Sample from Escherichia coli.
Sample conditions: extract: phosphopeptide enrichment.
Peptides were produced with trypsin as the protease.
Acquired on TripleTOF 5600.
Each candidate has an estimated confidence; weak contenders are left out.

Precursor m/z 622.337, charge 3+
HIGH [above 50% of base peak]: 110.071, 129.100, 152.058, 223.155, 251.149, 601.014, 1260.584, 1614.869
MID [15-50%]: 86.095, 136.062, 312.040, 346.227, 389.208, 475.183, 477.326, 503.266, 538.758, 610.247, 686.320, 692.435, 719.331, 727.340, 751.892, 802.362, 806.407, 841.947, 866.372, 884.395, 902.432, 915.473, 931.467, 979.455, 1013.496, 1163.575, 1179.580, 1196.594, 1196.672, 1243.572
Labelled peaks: 503.266 is y4; 719.331 is y6 +TD; 866.372 is y7 +M(ox); 979.455 is y8 +I; 538.758 is y9(2+) +P; 1260.584 is y11 +PS; 1614.869 is y14 +LLK; 251.149 is b2 +HI; 477.326 is b4 +LL; 1196.594 is y11-CH4SO; 1243.572 is y11-NH3; 686.320 is y12-NH3(2+); 346.227 is b3-H2O; 223.155 is a2; 86.095 is immonium L/I; 110.071 is immonium H
Proposed peptide: HILLKPSPIM(ox)TDEQAR [firm, 99%]
Elemental formula: C81H137N23O25S
Calculated monoisotopic mass: 1863.9877 Da
Bond coverage: 8 of 15
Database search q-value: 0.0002
Source protein: Chaperone SurA (surA, P0ABZ8)
Precursor neutral mass: 1863.989 Da
Order taken from the database: H1-I2, P6-S7, T11-D12, E13-R16